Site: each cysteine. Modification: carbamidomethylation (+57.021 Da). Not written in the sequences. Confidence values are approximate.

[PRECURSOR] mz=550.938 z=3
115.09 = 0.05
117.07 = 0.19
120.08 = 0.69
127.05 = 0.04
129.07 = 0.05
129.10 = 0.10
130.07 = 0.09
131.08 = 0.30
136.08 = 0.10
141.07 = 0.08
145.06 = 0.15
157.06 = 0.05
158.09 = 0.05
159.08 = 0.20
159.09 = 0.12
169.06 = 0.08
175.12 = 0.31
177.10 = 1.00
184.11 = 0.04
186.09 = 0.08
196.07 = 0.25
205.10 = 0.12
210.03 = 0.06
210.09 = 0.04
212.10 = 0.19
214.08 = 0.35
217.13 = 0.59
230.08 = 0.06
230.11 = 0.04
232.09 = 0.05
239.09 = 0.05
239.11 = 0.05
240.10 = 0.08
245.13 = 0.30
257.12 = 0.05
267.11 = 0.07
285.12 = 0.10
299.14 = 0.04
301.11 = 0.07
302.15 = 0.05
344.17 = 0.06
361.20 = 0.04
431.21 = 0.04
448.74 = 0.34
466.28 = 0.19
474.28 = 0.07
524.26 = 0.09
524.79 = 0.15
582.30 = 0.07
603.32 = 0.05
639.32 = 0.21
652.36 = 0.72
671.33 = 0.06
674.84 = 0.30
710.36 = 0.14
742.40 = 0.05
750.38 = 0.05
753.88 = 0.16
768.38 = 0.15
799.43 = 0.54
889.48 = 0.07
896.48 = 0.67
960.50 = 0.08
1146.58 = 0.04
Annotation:
120.08: F immonium
214.08: b3-H2O
175.12: y1
674.84: y11++
639.32: y10++
117.07: a2
212.10: internal-SAA-H2O
753.88: y13++
145.06: b2
524.79: y8++
710.36: y12++
159.09: W immonium
285.12: b4-H2O
960.50: y7-NH3
582.30: y9++
474.28: y3
889.48: y6-NH3
301.11: internal-AND
344.17: y2-NH3
257.12: internal-AAN
158.09: y1-NH3
742.40: y5-NH3
603.32: y4
232.09: b3
127.05: b2-H2O
230.11: internal-SAA
361.20: y2
1146.58: y9-NH3
ID: GSSAANDAAFRELWR - 0.99
Mods: none | Molecular formula: C71H107N23O23 | Calculated monoisotopic mass: 1649.7910 Da | Bond coverage: 10 of 14 | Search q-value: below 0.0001 | Protein: Uncharacterized protein (LtaPh_1504100, A0A640KC04) | Location: 358-372 | Taxon: Leishmania tarentolae | Order taken from the database: G1-S2, A8-R11
Probably mixed in: GFPFWYRK (2+), giving b2 205.10, b3 302.15, y3 466.28, y4 652.36, y5 799.43, y6 896.48

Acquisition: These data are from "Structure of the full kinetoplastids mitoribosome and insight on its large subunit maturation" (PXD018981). Organisms in this study: Leishmania tarentolae and Trypanosoma cruzi cruzi. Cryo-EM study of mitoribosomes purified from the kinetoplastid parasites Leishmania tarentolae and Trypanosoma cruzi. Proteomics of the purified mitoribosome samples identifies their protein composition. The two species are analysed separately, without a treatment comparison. Digestion enzyme: trypsin. Instrument: Q Exactive; fragmentation: HCD.